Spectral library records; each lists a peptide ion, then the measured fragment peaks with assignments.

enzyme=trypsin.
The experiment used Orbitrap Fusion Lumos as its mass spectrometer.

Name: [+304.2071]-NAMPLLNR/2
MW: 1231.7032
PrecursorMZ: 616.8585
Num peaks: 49
175.119 9 y1
211.144 3
226.822 8
232.177 1
233.180 3
255.109 1
272.135 5 y2-NH3
289.162 2 y2
305.215 2 tag ion
311.171 2
324.228 3 internal PLL
359.697 4
368.192 2
385.221 3 y3-NH3
398.224 2
402.246 2 y3
419.257 4 b1
438.271 2 internal PLLN
462.300 2 a2
490.294 13 b2
552.349 2
578.328 3
593.339 2 a3
595.356 10 y5-NH3
607.851 2 precursor-H2O++
608.346 7 precursor-NH3++
612.382 9 y5
621.335 25 b3
658.384 1
718.388 2 b4
726.393 1 y6-NH3
743.423 5 y6
803.471 2 a5
814.458 7 y7
831.471 10 b5
911.478 2
915.475 1
928.503 2
944.557 3 b6
982.518 1
1000.535 5
1054.548 11
1055.547 12
1071.573 66
1072.573 100
1076.584 28
1100.569 4
1101.573 5
1104.578 2
Confidence in the match: 0.99

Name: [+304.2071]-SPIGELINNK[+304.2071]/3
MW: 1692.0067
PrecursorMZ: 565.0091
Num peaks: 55
187.071 10 internal GE
199.180 2
212.066 1
226.821 8
231.155 2
232.176 3
233.179 3
236.148 2
245.153 4
254.149 3
287.697 2
305.214 11 tag ion
323.178 2
330.205 5
331.692 2 y3-NH3++
364.251 2 a1
374.235 4
380.729 2
388.286 12
392.245 26 b1
394.725 4
402.749 3
406.261 1
427.297 3
450.316 1
451.271 2
451.319 24 y1
461.303 3 a2
471.287 1 b2-H2O
489.297 1 b2
505.327 3
547.351 2 y2-H2O
548.334 8 y2-NH3
574.386 5 a3
575.343 1
576.330 1
602.382 32 b3
645.352 3
659.403 30 b4
662.377 16 y3-NH3
678.400 2
679.404 40 y3
690.372 5
758.434 1
760.449 9 a5
775.462 6 y4-NH3
787.440 4
788.445 100 b5
792.488 5 y4
803.455 2
873.535 5 a6
883.519 1 b6-H2O
900.529 2
901.529 29 b6
1014.608 2 b7
Confidence in the match: 0.99

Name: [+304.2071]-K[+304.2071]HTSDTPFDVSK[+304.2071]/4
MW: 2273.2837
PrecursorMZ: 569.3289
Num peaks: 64
187.107 4 internal VS
217.133 4 internal PF-CO
226.813 2
226.829 3
230.170 2
232.177 2
233.180 2
245.128 3 internal PF
269.679 2 y2++
288.169 1
292.196 1 b2+++
305.214 4 tag ion
325.879 3 b3+++
348.885 3
360.155 19 internal PFD
369.262 4 b1++
387.228 4
388.287 2
393.232 18 b5+++
412.239 5
417.582 4
420.911 18
426.914 8 b6+++
437.791 11 b2++
444.590 9
451.319 24 y1
459.265 7 b7+++
488.315 6 b3++
538.351 57 y2
546.629 10 b9+++
560.315 100
589.344 36 b5++
617.855 13
625.870 6
630.862 17 b6-H2O++
637.419 10 y3
639.365 4
639.868 28 b6++
703.408 2
721.422 1
737.516 2 b1
747.930 2
752.446 12 y4
761.930 3 b8++
810.438 2 b9-H2O++
817.448 2
819.441 20 b9++
889.466 1
899.513 3 y5
945.516 2
959.476 2
960.493 1
963.520 1
976.495 12
981.511 4
983.514 4
1017.548 3
1021.556 2
1100.589 1
1104.594 1
1118.595 2
1122.609 1
1477.740 3
1481.749 2
Confidence in the match: 0.99